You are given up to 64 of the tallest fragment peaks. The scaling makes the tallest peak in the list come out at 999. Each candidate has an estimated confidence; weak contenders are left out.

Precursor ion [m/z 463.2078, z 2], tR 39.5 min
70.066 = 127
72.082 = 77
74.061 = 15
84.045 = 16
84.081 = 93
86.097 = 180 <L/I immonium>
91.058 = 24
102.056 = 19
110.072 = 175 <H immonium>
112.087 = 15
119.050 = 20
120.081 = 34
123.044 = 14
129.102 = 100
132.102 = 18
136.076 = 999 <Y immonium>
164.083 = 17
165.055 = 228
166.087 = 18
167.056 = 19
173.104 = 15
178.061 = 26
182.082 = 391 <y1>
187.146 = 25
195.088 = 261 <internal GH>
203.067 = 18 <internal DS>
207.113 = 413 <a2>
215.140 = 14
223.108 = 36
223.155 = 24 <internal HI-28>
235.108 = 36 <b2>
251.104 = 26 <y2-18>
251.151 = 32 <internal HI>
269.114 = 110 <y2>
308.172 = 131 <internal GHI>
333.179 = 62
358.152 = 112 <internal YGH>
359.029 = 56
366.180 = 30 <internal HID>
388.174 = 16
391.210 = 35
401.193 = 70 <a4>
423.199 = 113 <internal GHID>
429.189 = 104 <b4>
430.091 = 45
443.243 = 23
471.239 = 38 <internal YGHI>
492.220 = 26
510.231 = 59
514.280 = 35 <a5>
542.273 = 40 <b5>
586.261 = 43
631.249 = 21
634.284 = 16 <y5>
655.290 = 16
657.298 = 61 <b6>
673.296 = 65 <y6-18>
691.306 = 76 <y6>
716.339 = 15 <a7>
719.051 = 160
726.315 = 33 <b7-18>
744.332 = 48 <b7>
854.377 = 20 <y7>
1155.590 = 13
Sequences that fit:
- AYGHIDSY [secure]
PTMs: none
Chemical formula: C42H56N10O14
Monoisotopic mass: 924.3977 Da
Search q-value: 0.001
Source protein: E3 ubiquitin-protein ligase Praja-1 (PJA1, Q8NG27)
Position in protein: 114-121
Taxon: Homo sapiens
Measured neutral mass: 924.401 Da
Order not shown by the fragments: none

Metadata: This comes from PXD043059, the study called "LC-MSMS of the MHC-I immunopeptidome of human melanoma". The sample was obtained from Homo sapiens. Conditions of this sample: extract: MHC class I immunoprecipitated peptides. Measurement was carried out with no protease digestion. The spectra were recorded on orbitrap.